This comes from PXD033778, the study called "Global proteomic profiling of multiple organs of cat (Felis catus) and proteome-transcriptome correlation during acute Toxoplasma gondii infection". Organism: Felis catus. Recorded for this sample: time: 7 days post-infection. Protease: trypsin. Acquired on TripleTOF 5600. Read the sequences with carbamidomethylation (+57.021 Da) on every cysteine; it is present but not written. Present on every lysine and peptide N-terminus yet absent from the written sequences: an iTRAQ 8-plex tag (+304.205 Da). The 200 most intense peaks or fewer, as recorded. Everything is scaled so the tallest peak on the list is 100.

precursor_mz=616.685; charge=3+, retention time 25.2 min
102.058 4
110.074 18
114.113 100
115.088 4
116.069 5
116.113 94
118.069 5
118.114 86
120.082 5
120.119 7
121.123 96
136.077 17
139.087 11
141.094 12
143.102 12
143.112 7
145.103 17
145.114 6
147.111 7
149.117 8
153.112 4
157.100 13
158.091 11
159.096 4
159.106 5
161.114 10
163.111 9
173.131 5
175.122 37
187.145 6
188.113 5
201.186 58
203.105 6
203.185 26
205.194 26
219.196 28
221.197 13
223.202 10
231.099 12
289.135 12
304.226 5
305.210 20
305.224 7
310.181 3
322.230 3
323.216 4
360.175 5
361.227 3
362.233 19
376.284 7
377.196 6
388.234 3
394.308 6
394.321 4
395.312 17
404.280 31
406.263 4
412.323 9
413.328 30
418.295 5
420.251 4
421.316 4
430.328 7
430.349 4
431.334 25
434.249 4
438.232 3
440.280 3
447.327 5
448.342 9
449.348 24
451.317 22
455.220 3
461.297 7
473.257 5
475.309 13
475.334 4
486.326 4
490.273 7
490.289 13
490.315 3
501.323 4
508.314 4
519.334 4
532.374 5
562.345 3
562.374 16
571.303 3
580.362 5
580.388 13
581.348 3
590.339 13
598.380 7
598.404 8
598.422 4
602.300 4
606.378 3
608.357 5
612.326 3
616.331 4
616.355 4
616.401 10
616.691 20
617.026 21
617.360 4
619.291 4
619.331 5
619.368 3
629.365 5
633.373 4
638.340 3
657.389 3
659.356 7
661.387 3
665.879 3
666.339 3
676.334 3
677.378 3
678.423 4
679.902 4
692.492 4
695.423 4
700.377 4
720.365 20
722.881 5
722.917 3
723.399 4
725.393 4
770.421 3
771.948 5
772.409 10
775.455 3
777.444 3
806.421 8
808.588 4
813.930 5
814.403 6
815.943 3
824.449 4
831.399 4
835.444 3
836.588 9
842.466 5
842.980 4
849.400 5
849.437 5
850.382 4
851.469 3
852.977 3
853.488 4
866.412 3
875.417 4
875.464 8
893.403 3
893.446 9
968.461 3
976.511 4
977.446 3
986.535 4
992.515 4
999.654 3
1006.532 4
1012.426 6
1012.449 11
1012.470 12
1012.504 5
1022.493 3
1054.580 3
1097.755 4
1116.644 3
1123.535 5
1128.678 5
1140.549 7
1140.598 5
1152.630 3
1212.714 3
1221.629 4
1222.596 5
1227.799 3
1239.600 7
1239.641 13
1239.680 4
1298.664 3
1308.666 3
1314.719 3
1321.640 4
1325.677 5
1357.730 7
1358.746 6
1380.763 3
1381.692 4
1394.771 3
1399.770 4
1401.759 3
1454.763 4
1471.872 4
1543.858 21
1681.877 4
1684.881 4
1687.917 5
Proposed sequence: VKYETELAMR (0.99)
Modifications: only the fixed ones
Chemical formula: C68[13C]14H138N20[15N]2O23S
Theoretical neutral mass: 1847.0436 Da
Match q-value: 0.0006
Taxon: Felis catus
Precursor neutral mass: 1847.033 Da
Order not fixed by the main ion series: none
Interpreted peaks: 175.122: y1; 377.196: y3; 490.273: y4; 619.331: y5; 720.365: y6; 849.400: y7; 1012.470: y8; 722.881: y9^2; 404.280: b1; 836.588: b2; 999.654: b3; 1128.678: b4; 1471.872: b7; 771.948: b8^2; 158.091: y1-17; 289.135: y2-17; 360.175: y3-17; 473.257: y4-17; 602.300: y5-17; 831.399: y7-18; 1212.714: b5-17; 376.284: a1; 808.588: a2; 136.077: imm Y; 305.210: intact tag; 114.113: reporter; 116.113: reporter; 118.114: reporter; 120.119: reporter